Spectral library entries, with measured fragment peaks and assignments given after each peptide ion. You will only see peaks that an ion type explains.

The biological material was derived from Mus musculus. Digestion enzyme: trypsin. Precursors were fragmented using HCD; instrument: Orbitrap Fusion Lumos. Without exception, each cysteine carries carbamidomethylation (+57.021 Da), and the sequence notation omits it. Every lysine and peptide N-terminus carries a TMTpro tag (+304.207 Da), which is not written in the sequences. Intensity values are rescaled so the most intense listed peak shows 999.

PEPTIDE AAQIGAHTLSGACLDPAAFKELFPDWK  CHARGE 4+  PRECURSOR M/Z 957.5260
110.071; 616 immonium H,
120.081; 116 immonium F,
240.135; 133 internal PAA,
305.214; 328 cleaved tag,
376.251; 141 b1,
447.288; 175 b2,
451.321; 683 y1,
477.279; 549 b7++,
518.799; 599 b8-H2O++,
527.802; 730 b8++,
575.344; 642 b3,
584.347; 142 b9++,
627.858; 201 b10++,
628.363; 238 b10++ 13C,
637.398; 470 y2,
647.367; 247 b11-H2O++,
688.430; 269 b4,
745.451; 445 b5,
799.456; 125 b6-NH3,
816.490; 999 b6,
849.478; 934 y4,
876.953; 125 b15-H2O++,
885.958; 296 b15++,
886.462; 395 b15++ 13C,
996.547; 190 y5,
1029.090; 397 y12++
How sure: very high